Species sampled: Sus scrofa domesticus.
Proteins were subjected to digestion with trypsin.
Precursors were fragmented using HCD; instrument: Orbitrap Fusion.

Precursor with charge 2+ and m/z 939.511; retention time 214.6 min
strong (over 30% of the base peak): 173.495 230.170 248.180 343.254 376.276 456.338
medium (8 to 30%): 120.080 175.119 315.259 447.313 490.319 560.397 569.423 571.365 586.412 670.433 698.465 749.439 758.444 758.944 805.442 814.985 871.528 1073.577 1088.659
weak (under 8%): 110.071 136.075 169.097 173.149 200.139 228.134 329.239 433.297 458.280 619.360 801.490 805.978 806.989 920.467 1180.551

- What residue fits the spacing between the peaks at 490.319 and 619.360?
  A gap of 129.041 fits glutamate (E), residue mass 129.043.

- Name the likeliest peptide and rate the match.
  1) [TMT6plex]-LLIEMEDWEGGK[TMT6plex] [99%]

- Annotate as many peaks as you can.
  intact tag (230.170), a1 (315.259), b1 (343.254), y1 (376.276), y2 (433.297), b2 (456.338), y3 (490.319), b3 (569.423), y4 (619.360), b4 (698.465), y5 (805.442), y6 (920.467), b7 (1073.577), y8 (1180.551)

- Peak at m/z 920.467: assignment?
  m/z 920.467 is due to y6, that is, the last 6 residues (DWEGGK), charge 1+.